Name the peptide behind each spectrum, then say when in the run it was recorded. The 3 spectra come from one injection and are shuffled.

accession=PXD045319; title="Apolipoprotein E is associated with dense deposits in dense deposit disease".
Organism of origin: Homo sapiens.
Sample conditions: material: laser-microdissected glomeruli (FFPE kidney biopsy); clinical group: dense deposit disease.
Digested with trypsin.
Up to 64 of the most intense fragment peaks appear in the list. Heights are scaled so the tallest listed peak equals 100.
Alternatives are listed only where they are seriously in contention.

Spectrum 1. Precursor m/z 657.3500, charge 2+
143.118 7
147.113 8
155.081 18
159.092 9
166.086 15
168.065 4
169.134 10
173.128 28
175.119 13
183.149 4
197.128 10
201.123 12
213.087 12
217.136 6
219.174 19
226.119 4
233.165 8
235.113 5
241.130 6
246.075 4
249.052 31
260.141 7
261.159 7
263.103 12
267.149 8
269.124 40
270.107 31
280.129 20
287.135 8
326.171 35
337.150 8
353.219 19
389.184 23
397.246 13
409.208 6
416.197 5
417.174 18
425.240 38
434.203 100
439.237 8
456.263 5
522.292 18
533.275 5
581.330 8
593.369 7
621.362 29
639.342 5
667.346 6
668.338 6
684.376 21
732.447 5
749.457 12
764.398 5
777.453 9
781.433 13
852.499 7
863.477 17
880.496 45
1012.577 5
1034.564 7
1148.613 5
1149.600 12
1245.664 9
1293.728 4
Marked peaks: 166.09 [y1], 280.13 [y2], 337.15 [y3], 434.20 [y4], 533.28 [y5], 260.14 [b2], 456.26 [b4], 668.34 [b6], 781.43 [b7], 880.50 [b8], 1034.56 [b10], 1148.61 [b11], 263.10 [y2-NH3], 417.17 [y4-NH3], 439.24 [b4-NH3], 764.40 [b7-NH3], 863.48 [b8-NH3], 852.50 [a8], 269.12 [int(PGN)], 326.17 [int(PDL)], 409.21 [int(PVPD)], 425.24 [int(VPDL)], 522.29 [int(PVPDL)], 621.36 [int(PVPDLV)]
Candidate: MKPVPDLVPGNF
Chance of being right: 99%
Also possible: none in contention
Recorded at 64.0 min

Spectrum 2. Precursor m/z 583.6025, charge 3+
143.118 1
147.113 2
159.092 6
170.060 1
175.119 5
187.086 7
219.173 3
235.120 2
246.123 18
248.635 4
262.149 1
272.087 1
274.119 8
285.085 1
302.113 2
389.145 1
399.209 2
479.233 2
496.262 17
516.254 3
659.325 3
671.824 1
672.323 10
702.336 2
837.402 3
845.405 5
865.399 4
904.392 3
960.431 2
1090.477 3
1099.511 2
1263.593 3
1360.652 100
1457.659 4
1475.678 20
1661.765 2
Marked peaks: 175.12 [y1], 262.15 [y2], 399.21 [y3], 496.26 [y4], 248.64 [y4^2], 659.33 [y5], 845.41 [y6], 960.43 [y7], 1263.59 [y9], 1360.65 [y10], 1475.68 [y11], 1661.77 [y12], 274.12 [b2], 389.15 [b3], 904.39 [b7], 1090.48 [b8], 479.23 [y4-NH3], 1099.51 [y8-NH3], 671.82 [y10-H2O^2], 672.32 [y10-NH3^2], 1457.66 [y11-H2O], 246.12 [a2], 235.12 [int(PH)], 302.11 [int(WD)], 516.25 [int(DPFR)], 702.34 [int(PFRDW)], 865.40 [int(PFRDWY)], 159.09 [imm. W]
Candidate: SWDPFRDWYPHSR
Chance of being right: 99%
Also possible: none in contention
Recorded at 59.4 min

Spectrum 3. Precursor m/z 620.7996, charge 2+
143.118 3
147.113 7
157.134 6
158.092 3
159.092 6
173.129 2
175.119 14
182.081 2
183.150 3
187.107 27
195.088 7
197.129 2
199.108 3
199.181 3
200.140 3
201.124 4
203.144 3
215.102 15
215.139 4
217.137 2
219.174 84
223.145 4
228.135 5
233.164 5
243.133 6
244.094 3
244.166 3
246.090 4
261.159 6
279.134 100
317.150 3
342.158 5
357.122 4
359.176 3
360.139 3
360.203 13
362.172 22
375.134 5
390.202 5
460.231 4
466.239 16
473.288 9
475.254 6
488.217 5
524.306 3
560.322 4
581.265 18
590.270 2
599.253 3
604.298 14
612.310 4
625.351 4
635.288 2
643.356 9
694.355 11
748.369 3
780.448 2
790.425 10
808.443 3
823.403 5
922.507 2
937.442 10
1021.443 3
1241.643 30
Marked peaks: 182.08 [y1], 279.13 [y2], 215.10 [b2], 362.17 [b3], 475.25 [b4], 604.30 [b5], 187.11 [a2], 357.12 [int(EMN-H2O)], 359.18 [int(MNI)], 375.13 [int(EMN)], 390.20 [int(FLE)], 488.22 [int(LEMN)]
Candidate: DVFLEMNIPY
Chance of being right: 99%
Also possible: none in contention
Recorded at 83.1 min